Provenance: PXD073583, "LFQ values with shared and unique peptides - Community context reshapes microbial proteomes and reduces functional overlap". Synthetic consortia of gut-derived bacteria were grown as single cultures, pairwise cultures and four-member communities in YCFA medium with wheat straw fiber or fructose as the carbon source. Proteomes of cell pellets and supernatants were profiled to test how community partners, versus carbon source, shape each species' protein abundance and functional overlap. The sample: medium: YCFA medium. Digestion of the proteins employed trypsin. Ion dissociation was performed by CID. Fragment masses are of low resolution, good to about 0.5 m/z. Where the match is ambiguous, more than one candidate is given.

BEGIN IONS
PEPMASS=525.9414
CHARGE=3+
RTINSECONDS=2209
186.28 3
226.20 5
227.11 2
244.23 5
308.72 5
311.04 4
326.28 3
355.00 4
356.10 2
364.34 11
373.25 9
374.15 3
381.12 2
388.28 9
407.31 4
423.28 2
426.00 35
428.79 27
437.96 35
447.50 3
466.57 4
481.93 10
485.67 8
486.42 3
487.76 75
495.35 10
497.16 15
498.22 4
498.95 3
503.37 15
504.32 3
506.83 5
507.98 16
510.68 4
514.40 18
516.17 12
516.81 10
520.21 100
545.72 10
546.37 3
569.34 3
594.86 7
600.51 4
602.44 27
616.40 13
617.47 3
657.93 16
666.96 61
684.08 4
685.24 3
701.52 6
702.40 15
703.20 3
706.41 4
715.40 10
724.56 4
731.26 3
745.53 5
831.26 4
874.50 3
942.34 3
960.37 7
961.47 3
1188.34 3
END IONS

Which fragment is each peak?
226.20 is b2-H2O, 244.23 is b2, 308.72 is y5^2+, 364.34 is y6-H2O^2+ or y9^3+, 373.25 is b3 or y6^2+, 388.28 is y3, 428.79 is y7-H2O^2+, 437.96 is y7^2+, 481.93 is y12-H2O^3+ or y12-NH3^3+, 487.76 is y12^3+, 495.35 is y8^2+, 503.37 is y4, 504.32 is y4 iso1, 520.21 is parent-H2O^3+, 545.72 is y9^2+, 569.34 is b5-H2O, 594.86 is b10^2+, 602.44 is y10^2+, 616.40 is y5, 617.47 is y5 iso1, 657.93 is y11-H2O^2+, 666.96 is y11^2+, 702.40 is b6, 703.20 is b6 iso1, 706.41 is b12-H2O^2+, 715.40 is b12^2+, 745.53 is y6, 874.50 is y7, 960.37 is b8, 961.47 is b8 iso1

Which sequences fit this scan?
1. DKELTDEEIDKIK, probability 99%

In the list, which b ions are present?
b2, b6, b8, b10 and b12.

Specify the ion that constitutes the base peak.
The peak at m/z 520.21 belongs to parent-H2O^3+, i.e. the whole peptide after loss of water.

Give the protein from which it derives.
Chaperone protein DnaK (dnaK, A0A1M5Z975, Butyrivibrio fibrisolvens), residues 554 to 566.

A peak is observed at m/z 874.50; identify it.
The peak at m/z 874.50 is assigned to y7, which represents the last 7 residues (EEIDKIK), charge 1+.